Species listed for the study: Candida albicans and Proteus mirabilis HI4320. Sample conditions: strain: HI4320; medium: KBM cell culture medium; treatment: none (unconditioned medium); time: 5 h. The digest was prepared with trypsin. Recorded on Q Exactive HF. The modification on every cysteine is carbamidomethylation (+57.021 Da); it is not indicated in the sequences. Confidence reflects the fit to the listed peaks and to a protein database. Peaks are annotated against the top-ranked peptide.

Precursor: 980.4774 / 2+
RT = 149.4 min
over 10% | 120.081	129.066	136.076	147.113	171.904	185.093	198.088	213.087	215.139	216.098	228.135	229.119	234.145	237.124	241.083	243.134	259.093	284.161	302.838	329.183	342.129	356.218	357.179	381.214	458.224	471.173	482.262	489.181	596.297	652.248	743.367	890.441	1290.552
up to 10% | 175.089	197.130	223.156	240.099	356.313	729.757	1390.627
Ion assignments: 147.113 y1, 234.145 y2, 381.214 y3, 482.262 y4, 596.297 y5, 743.367 y6, 890.441 y7, 216.098 b2, 329.183 b3, 458.224 b4, 198.088 b2-H2O, 215.139 int IE-CO, 228.135 int NI, 243.134 int IE, 356.218 int IEI, 357.179 int NIE, 120.081 F immonium
Rank 1: TNIEIVGGDGNFFNTFSK (0.99)
Mods: none | Formula: C88H130N22O29 | Monoisotopic mass: 1958.9374 Da | Precursor mass error: +1.4 ppm | Intensity explained: 51% | Bonds covered: 10 of 17 | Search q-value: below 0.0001 | Protein: Membrane protein (PMI2647, B4EY15) | Protein positions: 638-655 | Species: Proteus mirabilis | Observed mass: 1958.940 Da | Residues the ladder does not order: T1-N2, I5-N11